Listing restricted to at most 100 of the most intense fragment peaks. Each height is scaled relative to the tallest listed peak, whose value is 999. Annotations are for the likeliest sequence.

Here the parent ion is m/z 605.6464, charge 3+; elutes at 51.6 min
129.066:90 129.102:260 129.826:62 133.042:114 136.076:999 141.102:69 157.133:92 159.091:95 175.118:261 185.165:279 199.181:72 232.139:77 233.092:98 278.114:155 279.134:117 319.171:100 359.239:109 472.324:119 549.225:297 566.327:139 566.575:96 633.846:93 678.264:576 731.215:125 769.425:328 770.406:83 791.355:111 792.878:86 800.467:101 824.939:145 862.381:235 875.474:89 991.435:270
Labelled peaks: 175.118 = y1; 185.165 = a2; 232.139 = y2; 319.171 = y3; 549.225 = y5; 633.846 = b10(2+); 678.264 = y6; 791.355 = y7; 792.878 = y13-H2O(2+); 862.381 = y8; 991.435 = y9
Candidate: VLQQK[+114.0429]LEAIEDDSGR (99%)
Mods: a diglycine remnant of ubiquitin on K5 | Formula: C75H127N23O29 | Theoretical neutral mass: 1813.9170 Da | Precursor error: +0.2 ppm | Explained intensity: 40% | Cleavages seen: 8 of 14 | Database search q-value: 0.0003 | From protein: Ubiquitin carboxyl-terminal hydrolase 14 (Usp14, Q9JMA1)

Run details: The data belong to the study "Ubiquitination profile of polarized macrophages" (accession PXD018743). Taxon: Mus musculus. The sample: material: macrophages; treatment: interleukin-4; extract: K-ε-GG ubiquitin remnant peptide enrichment. Digestion of the proteins employed trypsin. The spectra come from Q Exactive, and fragmentation was by HCD.